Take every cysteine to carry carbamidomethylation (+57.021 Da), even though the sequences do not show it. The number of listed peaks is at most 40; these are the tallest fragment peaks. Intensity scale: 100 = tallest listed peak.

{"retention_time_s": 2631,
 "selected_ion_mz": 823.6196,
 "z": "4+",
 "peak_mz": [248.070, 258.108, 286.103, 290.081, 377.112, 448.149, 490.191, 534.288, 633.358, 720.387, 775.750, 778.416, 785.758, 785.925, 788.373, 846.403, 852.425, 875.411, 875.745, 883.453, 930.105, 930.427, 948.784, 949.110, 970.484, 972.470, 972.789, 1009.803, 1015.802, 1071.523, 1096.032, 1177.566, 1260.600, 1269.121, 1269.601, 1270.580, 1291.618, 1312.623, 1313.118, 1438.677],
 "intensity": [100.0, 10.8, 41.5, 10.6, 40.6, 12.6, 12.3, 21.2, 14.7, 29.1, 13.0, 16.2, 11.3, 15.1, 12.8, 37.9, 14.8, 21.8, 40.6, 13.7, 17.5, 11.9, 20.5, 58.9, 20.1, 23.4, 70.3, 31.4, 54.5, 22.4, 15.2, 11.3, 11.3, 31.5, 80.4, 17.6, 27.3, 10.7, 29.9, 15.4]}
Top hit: SCEAGYSPSYK[+114.0429]EDKHFGYTSYSVSNSVK (70%) or SCEAGYSPSYKEDK[+114.0429]HFGYTSYSVSNSVK (30%)
Protein: Cathepsin B (Ctsb, P10605) | Species: Mus musculus | Neutral mass: 3290.449 Da
What each peak is (best match):
248.070: b2
258.108: EAG internal
290.081: CE internal
377.112: b3
448.149: b4
534.288: y5
633.358: y6
720.387: y7
788.373: y14^2
846.403: y21^3
852.425: y15^2
875.411: y22^3
875.745: y22^3 iso1
883.453: y8
948.784: y24^3
970.484: y9
1071.523: y10
1260.600: y21-NH3^2
1291.618: y12
1312.623: y22^2
1313.118: y22^2 iso1
1438.677: y13

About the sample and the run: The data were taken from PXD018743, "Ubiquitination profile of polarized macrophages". The sample was obtained from Mus musculus. Experimental condition: material: macrophages; treatment: lipopolysaccharide; extract: K-ε-GG ubiquitin remnant peptide enrichment. For digestion, trypsin was used. The measurements used Q Exactive as the mass spectrometer and HCD for fragmentation.